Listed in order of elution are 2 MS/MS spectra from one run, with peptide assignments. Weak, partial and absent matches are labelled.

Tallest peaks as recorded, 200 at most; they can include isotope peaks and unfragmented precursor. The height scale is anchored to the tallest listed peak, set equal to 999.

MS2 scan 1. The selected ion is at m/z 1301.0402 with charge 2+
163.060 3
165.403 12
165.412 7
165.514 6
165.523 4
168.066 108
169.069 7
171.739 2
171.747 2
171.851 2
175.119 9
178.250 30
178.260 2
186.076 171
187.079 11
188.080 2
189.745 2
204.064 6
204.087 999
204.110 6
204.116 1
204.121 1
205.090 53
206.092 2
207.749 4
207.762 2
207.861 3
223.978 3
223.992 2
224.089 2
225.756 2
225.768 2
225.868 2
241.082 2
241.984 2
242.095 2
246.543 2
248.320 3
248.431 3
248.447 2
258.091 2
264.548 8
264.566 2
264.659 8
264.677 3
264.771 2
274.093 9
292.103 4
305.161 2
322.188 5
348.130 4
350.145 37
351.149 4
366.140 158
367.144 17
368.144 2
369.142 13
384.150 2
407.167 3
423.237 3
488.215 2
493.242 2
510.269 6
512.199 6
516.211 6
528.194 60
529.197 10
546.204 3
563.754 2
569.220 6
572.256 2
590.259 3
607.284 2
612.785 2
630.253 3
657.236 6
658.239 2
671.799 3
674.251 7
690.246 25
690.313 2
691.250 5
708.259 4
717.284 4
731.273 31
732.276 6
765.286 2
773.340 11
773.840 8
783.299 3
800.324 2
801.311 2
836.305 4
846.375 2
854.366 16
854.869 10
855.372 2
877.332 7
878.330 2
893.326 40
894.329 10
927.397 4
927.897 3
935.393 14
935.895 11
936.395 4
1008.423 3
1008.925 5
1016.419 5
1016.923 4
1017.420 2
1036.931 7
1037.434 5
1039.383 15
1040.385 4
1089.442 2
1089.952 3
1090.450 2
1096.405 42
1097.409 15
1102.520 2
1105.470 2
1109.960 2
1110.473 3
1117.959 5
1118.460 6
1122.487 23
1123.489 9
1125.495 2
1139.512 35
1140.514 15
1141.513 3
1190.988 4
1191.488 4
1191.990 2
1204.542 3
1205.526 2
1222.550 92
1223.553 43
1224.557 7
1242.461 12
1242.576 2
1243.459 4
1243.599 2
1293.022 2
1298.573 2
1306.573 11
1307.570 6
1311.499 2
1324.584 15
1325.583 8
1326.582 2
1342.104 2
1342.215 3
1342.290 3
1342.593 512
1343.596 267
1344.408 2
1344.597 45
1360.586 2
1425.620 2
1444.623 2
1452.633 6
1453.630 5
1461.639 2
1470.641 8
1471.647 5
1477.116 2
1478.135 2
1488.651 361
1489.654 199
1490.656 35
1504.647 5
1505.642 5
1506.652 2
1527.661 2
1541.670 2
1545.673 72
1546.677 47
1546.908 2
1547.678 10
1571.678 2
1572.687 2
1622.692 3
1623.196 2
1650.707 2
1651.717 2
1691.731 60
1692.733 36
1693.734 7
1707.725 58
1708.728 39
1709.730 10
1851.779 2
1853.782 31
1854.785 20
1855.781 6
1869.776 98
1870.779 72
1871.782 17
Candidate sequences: unknown

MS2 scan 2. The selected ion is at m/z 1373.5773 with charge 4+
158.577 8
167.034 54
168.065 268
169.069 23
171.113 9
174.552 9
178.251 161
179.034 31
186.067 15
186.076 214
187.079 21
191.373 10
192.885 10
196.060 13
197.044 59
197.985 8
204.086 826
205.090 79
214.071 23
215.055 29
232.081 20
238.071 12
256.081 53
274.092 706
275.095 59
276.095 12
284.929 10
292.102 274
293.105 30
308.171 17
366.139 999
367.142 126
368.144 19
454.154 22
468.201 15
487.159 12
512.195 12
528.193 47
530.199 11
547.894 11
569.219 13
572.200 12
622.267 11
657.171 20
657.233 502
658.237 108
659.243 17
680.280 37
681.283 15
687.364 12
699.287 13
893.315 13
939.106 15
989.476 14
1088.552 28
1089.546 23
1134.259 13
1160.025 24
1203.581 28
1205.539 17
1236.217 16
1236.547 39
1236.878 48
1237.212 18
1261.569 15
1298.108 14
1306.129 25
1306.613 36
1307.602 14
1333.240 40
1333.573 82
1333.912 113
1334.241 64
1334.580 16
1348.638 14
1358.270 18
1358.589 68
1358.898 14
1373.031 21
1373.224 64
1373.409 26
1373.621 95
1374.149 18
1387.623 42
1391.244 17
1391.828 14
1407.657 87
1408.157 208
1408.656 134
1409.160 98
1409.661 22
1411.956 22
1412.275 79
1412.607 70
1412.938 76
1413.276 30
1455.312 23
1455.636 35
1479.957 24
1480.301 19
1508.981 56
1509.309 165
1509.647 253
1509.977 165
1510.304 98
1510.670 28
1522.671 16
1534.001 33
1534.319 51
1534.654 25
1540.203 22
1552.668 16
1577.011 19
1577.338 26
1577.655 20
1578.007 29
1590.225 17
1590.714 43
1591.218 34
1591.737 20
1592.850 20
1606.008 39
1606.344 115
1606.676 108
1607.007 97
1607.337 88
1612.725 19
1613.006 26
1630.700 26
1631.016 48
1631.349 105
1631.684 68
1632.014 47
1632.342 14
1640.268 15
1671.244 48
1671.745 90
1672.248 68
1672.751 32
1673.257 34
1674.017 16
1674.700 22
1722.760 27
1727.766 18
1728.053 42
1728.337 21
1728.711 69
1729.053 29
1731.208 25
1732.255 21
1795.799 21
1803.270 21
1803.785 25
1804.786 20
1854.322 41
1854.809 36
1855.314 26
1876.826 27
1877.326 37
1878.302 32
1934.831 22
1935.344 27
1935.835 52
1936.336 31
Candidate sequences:
1) LGHC[+57.0215]PDPVLVNGEFSSSGPVN[+2878.0154]VSDK as its M+2 isotope, probability 90%
Intensity explained: 53%
Peak identities: 366.139 -> oxonium HexHexNAc | 204.086 -> oxonium HexNAc | 274.092 -> oxonium NeuAc-H2O | 657.233 -> oxonium HexHexNAcNeuAc | 292.102 -> oxonium NeuAc | 168.065 -> oxonium HexNAc-2H2O | 186.076 -> oxonium HexNAc-H2O | 1408.157 -> Y1(2+) 13C | 1408.656 -> Y1(2+) 13C2 | 367.142 -> oxonium HexHexNAc 13C | 658.237 -> oxonium HexHexNAcNeuAc 13C | 1409.160 -> Y1(2+) 13C3 | 1671.745 -> Y4(2+) 13C | 1407.657 -> Y1(2+) | 205.090 -> oxonium HexNAc 13C | 1672.248 -> Y4(2+) 13C2 | 275.095 -> oxonium NeuAc-H2O 13C | 1671.244 -> Y4(2+) | 528.193 -> oxonium Hex2HexNAc | 1590.714 -> Y3(2+) 13C | 680.280 -> b6 | 1591.218 -> Y3(2+) 13C2 | 1672.751 -> Y4(2+) 13C3 | 293.105 -> oxonium NeuAc 13C | 1088.552 -> b10 | 1306.129 -> Y0(2+) | 1089.546 -> b10 13C | 169.069 -> oxonium HexNAc-2H2O 13C | 187.079 -> oxonium HexNAc-H2O 13C | 368.144 -> oxonium HexHexNAc 13C2 | 1590.225 -> Y3(2+) | 308.171 -> b3 | 659.243 -> oxonium HexHexNAcNeuAc 13C2 | 468.201 -> b4 | 681.283 -> b6 13C | 989.476 -> b9 | 512.195 -> oxonium HexHexNAcFuc

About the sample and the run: Species: Homo sapiens. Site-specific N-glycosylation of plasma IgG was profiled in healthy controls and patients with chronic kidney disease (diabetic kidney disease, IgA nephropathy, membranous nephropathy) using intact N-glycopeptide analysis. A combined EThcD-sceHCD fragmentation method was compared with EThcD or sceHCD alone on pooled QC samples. Conditions of this sample: material: blood plasma IgG; clinical group: healthy control. Cleaved with trypsin. The fragmentation method was HCD, and the measurements were made on Orbitrap Fusion Lumos.